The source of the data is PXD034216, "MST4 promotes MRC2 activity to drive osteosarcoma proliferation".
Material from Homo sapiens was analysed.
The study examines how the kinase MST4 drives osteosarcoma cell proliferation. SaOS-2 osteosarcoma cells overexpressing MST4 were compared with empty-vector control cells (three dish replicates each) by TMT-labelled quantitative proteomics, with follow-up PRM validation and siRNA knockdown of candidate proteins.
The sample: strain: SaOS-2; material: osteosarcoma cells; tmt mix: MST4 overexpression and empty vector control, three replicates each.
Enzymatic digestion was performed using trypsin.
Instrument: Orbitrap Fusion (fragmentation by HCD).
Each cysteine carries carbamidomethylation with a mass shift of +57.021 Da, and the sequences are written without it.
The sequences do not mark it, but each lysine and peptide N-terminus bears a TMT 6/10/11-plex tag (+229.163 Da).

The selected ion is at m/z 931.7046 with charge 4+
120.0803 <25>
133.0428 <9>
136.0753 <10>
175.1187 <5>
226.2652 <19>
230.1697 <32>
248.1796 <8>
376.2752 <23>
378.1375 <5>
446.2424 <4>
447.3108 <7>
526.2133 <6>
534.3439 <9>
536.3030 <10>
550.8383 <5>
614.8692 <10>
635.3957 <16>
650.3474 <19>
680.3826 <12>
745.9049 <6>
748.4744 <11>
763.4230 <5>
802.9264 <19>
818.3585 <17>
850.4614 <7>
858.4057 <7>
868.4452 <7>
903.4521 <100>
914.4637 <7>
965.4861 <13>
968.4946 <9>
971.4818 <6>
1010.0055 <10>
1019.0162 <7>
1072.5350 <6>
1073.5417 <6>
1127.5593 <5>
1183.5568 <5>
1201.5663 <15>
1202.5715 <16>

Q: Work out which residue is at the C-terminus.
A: It is lysine (K).

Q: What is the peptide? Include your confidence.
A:
* TDTKPVQMMNMEATFCMGNIDSINCK: 0.99

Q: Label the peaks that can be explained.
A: tag ion 230.1697, Imm-F 120.0803, y(1) 376.2752, y(3) 650.3474, b(10)²⁺ 802.9264, y(6) 965.4861, b(8)²⁺ 680.3826, b(14)-H2O²⁺ 1010.0055, b(7)²⁺ 614.8692, y(2) 536.3030, Imm-C(cam) 133.0428, b(13)²⁺ 968.4946, b(11)²⁺ 868.4452, y(5) 850.4614, b(14)²⁺ 1019.0162, b(9)²⁺ 745.9049, b(6)²⁺ 550.8383, y(4) 763.4230, b(2) 446.2424

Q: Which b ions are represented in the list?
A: b2, b6, b7, b8, b9, b10, b11, b13 and b14.